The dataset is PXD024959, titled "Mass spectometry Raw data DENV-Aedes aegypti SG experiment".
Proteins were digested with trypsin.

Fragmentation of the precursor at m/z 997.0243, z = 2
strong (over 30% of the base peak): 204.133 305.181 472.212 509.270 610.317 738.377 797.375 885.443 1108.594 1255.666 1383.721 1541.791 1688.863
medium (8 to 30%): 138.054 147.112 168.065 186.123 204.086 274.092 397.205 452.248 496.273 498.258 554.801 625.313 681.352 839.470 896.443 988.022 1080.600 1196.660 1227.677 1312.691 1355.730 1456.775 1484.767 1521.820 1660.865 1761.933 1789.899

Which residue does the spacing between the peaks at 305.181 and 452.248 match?
Subtraction gives 147.067, which matches the residue mass of phenylalanine (F) (147.068).

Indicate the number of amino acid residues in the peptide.
A total of 19 residues.

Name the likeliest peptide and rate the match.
{"[Acetyl]-SADRPLDVVIFGATGFTGK": 0.99}

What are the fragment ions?
1108.594: b(10); 797.375: b(7); 305.181: y(3); 204.133: y(2); 738.377: y(8); 885.443: y(9); 1255.666: b(11); 610.317: y(6); 509.270: y(5); 1383.721: b(13); 472.212: b(4); 1541.791: b(15); 1688.863: b(16); 896.443: b(8); 1660.865: a(16); 1484.767: b(14); 147.112: y(1); 1080.600: a(10); 839.470: y(16)²⁺; 1312.691: b(12); 1196.660: y(12); 452.248: y(4); 1355.730: a(13); 554.801: b(10)²⁺; 988.022: precursor-H2O²⁺; 1521.820: y(15); 498.258: b(9)²⁺; 1456.775: a(14); 1789.899: b(17); 186.123: y(2)-H2O; 681.352: y(7)